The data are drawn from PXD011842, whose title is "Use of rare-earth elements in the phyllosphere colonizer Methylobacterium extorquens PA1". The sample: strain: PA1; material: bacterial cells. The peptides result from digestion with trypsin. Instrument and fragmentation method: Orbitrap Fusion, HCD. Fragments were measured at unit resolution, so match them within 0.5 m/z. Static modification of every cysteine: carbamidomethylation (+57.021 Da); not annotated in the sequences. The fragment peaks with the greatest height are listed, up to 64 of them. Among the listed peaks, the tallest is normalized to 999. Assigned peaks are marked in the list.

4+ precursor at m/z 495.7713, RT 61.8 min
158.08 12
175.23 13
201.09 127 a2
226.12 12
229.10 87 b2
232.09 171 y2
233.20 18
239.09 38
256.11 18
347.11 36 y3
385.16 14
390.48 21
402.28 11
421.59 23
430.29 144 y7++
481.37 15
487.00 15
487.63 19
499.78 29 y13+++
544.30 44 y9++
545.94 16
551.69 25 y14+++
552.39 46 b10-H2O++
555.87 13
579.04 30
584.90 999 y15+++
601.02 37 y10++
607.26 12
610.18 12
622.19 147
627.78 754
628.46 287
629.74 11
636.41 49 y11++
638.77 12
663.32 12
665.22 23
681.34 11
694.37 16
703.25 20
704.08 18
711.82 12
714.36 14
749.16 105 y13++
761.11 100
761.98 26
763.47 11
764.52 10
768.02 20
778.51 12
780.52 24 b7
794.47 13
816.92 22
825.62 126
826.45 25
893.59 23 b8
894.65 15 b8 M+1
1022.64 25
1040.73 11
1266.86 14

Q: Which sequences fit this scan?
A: VEVRPQALLDQLRDDGR
Confidence in the match: 0.99
Lower-ranked matches: -

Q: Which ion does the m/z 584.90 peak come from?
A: m/z 584.90 = y15+++; the last 15 residues (VRPQALLDQLRDDGR), charge 3+.

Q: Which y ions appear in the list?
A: y2, y3, y7, y9, y10, y11, y13, y14 and y15.

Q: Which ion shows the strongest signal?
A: The peak at m/z 584.90 is the ion y15+++, which here means the last 15 residues (VRPQALLDQLRDDGR), charge 3+.